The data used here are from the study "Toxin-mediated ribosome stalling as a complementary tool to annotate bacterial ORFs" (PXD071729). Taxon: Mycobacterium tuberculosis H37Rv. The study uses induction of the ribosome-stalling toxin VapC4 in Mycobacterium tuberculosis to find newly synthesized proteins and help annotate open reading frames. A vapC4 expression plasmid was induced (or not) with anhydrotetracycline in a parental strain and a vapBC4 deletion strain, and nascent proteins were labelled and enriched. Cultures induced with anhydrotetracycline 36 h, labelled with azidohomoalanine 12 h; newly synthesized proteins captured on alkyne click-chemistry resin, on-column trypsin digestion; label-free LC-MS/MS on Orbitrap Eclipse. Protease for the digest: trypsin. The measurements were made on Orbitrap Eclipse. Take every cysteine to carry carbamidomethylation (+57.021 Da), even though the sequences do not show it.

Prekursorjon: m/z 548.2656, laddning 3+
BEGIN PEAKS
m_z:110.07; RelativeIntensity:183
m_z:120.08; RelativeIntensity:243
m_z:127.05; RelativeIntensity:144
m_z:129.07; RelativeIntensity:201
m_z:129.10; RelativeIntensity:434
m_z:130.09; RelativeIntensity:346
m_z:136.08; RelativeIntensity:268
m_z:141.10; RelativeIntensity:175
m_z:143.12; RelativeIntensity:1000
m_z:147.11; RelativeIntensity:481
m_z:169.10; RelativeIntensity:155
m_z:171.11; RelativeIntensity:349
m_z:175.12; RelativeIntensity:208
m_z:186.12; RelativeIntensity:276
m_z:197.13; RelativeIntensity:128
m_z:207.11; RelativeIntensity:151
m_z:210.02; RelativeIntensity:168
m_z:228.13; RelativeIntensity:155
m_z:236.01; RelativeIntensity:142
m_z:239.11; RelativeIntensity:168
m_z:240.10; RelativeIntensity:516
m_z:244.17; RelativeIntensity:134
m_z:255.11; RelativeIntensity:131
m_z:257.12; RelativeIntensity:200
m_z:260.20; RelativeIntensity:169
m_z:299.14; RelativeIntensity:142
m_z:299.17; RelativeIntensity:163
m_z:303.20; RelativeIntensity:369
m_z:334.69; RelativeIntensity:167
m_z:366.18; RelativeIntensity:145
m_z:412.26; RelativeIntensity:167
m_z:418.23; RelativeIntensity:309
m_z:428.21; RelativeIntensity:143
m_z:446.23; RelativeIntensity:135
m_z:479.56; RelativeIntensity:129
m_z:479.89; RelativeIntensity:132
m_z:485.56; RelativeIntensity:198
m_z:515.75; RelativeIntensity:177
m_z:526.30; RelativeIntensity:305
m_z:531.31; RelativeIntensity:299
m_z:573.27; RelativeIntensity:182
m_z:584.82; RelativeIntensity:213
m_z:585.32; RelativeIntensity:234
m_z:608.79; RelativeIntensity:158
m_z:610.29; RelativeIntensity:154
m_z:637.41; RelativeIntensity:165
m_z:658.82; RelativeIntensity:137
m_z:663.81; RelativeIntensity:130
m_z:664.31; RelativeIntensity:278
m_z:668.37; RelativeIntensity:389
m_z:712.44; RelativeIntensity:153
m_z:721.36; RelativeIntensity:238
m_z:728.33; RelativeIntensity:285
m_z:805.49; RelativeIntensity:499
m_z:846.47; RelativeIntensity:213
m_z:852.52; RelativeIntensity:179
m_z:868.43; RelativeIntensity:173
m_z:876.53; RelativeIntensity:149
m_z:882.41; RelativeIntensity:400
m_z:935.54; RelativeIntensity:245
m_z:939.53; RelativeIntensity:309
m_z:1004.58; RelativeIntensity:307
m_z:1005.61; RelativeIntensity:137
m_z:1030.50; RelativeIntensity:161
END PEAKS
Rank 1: AVQQADGSW[Dioxidation]HIDGVK
Assignment confidence: 85%
PTMs: dioxidation on W9
Formula: C70H107N21O25
Calculated monoisotopic mass: 1641.7747 Da
Cleavages seen: 10 of 14
Organism: Mycobacterium tuberculosis
Fragment ions: 110.07: imm(H); 129.10: y1-H2O; 130.09: y1-NH3; 143.12: a2; 147.11: y1; 171.11: b2; 299.17: b3; 303.20: y3; 334.69: y6 2+; 366.18: int HID; 418.23: y4; 515.75: y9 2+; 531.31: y5; 573.27: y10 2+; 608.79: y11 2+; 663.81: y12-H2O 2+; 664.31: y12-NH3 2+; 668.37: y6; 728.33: y13-NH3 2+; 868.43: y7-H2O; 1030.50: y9